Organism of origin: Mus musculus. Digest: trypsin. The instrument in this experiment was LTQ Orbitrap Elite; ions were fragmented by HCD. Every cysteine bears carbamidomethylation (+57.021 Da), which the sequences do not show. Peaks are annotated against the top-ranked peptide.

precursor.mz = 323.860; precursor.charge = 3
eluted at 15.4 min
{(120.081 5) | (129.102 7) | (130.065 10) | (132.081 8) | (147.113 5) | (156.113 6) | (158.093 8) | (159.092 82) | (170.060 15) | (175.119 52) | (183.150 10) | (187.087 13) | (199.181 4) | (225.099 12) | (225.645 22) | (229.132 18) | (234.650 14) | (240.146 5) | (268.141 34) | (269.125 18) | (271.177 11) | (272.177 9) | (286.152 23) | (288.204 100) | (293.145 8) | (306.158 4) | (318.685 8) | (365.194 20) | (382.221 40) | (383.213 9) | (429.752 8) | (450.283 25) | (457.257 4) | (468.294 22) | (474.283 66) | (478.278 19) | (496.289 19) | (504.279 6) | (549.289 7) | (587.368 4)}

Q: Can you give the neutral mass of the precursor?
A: Evaluating 3 × (m/z − 1.00728) gives 968.558 Da.

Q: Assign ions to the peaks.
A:
- 158.093: y1-NH3
- 159.092: W immonium
- 175.119: y1
- 229.132: y3-NH3++
- 268.141: b2-H2O
- 269.125: b2-NH3
- 271.177: y2-NH3
- 286.152: b2
- 288.204: y2
- 365.194: b3-H2O
- 457.257: y3-NH3
- 468.294: a4
- 474.283: y3
- 478.278: b4-H2O
- 496.289: b4
- 587.368: y4

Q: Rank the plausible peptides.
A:
- ERPIWLR (prob. 99%)